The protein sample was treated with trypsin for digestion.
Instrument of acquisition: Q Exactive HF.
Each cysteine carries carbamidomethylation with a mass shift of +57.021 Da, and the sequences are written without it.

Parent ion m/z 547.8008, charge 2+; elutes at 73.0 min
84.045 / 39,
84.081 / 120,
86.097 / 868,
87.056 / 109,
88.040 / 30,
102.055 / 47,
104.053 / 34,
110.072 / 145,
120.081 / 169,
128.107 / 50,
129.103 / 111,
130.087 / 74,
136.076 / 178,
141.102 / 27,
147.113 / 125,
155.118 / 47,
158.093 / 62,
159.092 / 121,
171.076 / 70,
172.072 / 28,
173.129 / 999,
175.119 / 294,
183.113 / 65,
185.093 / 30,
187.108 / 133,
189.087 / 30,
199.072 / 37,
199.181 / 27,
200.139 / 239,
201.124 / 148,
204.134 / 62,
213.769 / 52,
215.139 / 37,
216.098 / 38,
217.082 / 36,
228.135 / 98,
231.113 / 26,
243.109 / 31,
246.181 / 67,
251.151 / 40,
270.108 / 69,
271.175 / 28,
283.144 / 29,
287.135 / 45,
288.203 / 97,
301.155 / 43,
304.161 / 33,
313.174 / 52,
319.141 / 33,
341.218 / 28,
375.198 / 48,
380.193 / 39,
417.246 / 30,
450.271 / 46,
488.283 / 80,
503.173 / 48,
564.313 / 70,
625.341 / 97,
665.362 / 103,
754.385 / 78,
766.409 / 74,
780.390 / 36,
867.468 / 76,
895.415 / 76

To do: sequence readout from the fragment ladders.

The precursor's neutral mass is 1093.587 Da, given m/z 547.8008 and charge 2+.

Take water plus a proton (19.018) as the start and read the y series from the C-terminus:
y1 175.119: +156.101 = R
y2 304.161: +129.042 = E
y3 375.198: +71.037 = A
y4 488.283: +113.085 = L/I
y5 625.341: +137.058 = H
y6 754.385: +129.044 = E
y7 867.468: +113.083 = L/I
From: last y ion; to: whole peptide (MH+); difference: 227.13 = a gap that may be A + R, or L/I + N, or Q + V (this step gives no order)

The b-ion series, read from the N-terminus, with a start of 1.007 (one proton):
b2 228.135: +227.128 = a gap that may be A + R, or L/I + N, or Q + V (this step gives no order)
b3 341.218: +113.083 = L/I

Sequence with mass gaps: {227.128}LEHLAER. Read L as L or I.

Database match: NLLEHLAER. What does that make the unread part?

227.128: NL, 227.127 by calculation
The peptide's calculated mass is 1093.588 Da.

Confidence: almost certain, 99%
Peaks accounted for: 84.045 E-H2O immonium, 86.097 L/I immonium, 87.056 a1, 102.055 E immonium, 110.072 H immonium, 158.093 y1-NH3, 175.119 y1, 200.139 a2, 228.135 b2, 287.135 y2-NH3, 304.161 y2, 313.174 y5^2+, 341.218 b3, 375.198 y3, 380.193 internal LEH, 488.283 y4, 625.341 y5, 754.385 y6, 867.468 y7